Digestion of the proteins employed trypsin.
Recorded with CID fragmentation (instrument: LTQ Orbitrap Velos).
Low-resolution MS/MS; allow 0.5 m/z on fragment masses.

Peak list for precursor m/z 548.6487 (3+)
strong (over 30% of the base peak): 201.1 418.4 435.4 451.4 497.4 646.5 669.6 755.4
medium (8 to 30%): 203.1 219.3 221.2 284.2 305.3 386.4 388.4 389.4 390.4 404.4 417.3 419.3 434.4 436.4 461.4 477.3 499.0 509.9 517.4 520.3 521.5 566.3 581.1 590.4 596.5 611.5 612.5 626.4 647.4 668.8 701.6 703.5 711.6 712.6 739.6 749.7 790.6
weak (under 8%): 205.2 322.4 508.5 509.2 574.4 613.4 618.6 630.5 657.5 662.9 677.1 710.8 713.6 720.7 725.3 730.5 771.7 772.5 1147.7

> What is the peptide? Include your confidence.
1. [iTRAQ8plex]-VSVISVEEPPQR: 99%

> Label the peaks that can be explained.
y3++ 201.1
b1 404.4
y4 497.4
b7++ 509.9
b8++ 574.4
b3 590.4
y5 626.4
b4 703.5
y6 755.4
b5-H2O 772.5
b5 790.6
b8 1147.7

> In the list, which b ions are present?
b1, b3, b4, b5, b7 and b8.

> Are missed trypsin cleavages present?
Missed cleavages: none.

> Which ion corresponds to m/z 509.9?
Ion: b7++. m/z: 509.9. Corresponds to the first 7 residues (VSVISVE), charge 2+.

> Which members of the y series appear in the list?
y3, y4, y5 and y6.